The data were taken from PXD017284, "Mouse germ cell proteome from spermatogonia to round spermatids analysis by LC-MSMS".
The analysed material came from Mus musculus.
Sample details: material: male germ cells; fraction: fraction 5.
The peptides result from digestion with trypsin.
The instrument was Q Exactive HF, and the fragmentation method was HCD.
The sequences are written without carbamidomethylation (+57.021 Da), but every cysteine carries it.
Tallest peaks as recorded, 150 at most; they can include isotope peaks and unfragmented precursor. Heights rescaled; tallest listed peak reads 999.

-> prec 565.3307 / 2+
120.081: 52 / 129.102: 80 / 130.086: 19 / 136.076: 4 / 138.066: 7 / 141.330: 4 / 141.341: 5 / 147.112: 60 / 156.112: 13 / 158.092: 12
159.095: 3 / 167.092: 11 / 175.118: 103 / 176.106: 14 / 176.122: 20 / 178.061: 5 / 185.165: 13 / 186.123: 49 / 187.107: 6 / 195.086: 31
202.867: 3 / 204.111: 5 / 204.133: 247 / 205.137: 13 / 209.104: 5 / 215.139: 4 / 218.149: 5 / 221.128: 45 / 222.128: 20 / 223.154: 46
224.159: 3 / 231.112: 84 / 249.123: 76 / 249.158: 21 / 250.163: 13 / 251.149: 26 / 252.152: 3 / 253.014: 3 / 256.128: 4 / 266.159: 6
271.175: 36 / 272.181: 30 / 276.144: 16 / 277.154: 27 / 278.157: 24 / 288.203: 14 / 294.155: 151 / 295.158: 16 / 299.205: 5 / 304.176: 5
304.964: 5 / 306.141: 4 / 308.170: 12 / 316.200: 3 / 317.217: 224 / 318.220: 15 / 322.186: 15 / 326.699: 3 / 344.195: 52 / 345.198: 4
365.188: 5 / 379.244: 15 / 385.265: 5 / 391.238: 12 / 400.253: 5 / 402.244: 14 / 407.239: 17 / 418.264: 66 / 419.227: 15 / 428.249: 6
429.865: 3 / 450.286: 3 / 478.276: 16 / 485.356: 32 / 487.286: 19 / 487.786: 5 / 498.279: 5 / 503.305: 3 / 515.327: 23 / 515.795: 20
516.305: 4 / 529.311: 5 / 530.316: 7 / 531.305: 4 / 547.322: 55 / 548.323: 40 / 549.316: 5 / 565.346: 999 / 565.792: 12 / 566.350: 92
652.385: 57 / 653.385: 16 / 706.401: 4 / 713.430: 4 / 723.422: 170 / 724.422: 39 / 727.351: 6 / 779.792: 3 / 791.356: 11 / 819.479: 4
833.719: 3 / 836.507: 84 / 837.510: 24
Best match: VGHIAHLNLR
Match probability: 99%
Modified residues: none
Monoisotopic mass: 1128.6516 Da
Error: -4.2 ppm
Matched intensity: 27%
Cleavages seen: 9 of 9
Precursor neutral mass: 1128.647 Da
Annotated peaks: [(129.102, "a2"), (158.092, "y1-NH3"), (159.095, "y1-NH3+i"), (175.118, "y1"), (176.122, "y1+i"), (266.159, "a3"), (271.175, "y2-NH3"), (276.144, "b3-H2O"), (288.203, "y2"), (294.155, "b3"), (295.158, "b3+i"), (308.170, "b6²⁺"), (322.186, "internal HIA"), (326.699, "y5²⁺"), (379.244, "a4"), (402.244, "y3"), (407.239, "b4"), (478.276, "b5"), (487.286, "y8²⁺"), (487.786, "y8²⁺+i"), (515.327, "y4"), (515.795, "y9²⁺"), (652.385, "y5"), (653.385, "y5+i"), (706.401, "y6-NH3"), (723.422, "y6"), (724.422, "y6+i"), (819.479, "y7-NH3"), (836.507, "y7"), (837.510, "y7+i")]